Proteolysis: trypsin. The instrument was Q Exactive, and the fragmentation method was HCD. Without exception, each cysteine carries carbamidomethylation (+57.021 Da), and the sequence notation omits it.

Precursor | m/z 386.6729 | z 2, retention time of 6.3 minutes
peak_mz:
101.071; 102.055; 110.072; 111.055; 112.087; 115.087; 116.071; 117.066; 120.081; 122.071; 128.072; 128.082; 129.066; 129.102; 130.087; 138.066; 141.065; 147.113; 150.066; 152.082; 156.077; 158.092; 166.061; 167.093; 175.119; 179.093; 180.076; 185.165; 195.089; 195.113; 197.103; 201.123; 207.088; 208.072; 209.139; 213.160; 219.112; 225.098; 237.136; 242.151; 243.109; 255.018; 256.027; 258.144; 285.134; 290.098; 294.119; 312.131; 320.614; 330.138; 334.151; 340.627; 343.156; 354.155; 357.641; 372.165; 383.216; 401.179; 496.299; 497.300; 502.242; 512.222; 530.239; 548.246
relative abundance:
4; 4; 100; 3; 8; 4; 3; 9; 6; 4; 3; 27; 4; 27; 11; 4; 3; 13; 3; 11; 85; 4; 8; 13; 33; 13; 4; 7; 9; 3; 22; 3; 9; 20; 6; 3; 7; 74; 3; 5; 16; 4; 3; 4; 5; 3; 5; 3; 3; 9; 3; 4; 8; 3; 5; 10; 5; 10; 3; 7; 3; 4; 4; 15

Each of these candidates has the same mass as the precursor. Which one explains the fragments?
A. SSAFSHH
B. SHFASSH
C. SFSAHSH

SHFASSH, choice B. Number of matched b and y ions: 2 for A, 9 for B and 4 for C.

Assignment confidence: 0.99
Identified fragments:
156.077	y1
243.109	y2
330.138	y3
401.179	y4
548.246	y5
343.156	y6^2+
225.098	b2
372.165	b3
530.239	b5
138.066	y1-H2O
312.131	y3-H2O
334.151	y6-H2O^2+
207.088	b2-H2O
354.155	b3-H2O
512.222	b5-H2O
197.103	a2
502.242	a5
219.112	FA internal
285.134	HF internal
110.072	H immonium
120.081	F immonium